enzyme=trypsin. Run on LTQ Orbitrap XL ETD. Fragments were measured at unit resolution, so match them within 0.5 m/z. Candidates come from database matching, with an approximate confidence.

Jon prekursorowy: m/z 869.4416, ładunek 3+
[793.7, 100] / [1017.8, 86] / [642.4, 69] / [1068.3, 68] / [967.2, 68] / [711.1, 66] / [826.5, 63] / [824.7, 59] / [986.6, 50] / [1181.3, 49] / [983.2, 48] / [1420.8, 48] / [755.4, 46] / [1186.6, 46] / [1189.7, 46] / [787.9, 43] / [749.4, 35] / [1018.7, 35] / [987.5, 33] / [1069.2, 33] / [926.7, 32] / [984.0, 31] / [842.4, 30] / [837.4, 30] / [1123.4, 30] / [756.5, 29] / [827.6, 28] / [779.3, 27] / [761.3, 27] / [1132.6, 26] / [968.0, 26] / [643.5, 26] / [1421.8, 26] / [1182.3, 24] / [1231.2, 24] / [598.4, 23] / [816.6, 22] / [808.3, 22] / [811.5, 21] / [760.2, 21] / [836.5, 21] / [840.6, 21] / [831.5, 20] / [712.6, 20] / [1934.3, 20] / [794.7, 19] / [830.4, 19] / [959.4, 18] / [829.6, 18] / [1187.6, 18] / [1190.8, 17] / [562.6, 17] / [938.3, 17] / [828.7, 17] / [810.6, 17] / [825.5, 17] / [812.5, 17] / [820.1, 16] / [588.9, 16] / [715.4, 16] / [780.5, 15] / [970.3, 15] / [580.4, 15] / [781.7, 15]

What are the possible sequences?
VEDQTTGEVKVPEAHC[+57.0215]AIPEAVVK (confidence 99%)

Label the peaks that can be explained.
{"y(10)++": 562.6, "y(6)+": 642.4, "y(6)+ isotope": 643.5, "y(13)++": 711.1, "y(20)+++": 712.6, "y(7)+": 755.4, "y(7)+ isotope": 756.5, "y(14)++": 760.2, "b(22)+++": 787.9, "y(22)+++": 793.7, "y(15)++": 824.7, "y(8)+": 826.5, "y(8)+ isotope": 827.6, "y(23)+++": 836.5, "b(8)-H2O+": 842.4, "b(17)++": 926.7, "b(9)+": 959.4, "y(18)++": 967.2, "b(18)++": 983.2, "y(9)+": 986.6, "y(9)+ isotope": 987.5, "y(19)++": 1017.8, "y(20)++": 1068.3, "y(21)++": 1132.6, "b(22)++": 1181.3, "b(11)+": 1186.6, "b(11)+ isotope": 1187.6, "y(22)++": 1189.7, "y(13)+": 1420.8, "y(13)+ isotope": 1421.8}

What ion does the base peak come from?
The peak at m/z 793.7 is y(22)+++: the last 22 residues (DQTTGEVKVPEAHCAIPEAVVK), charge 3+.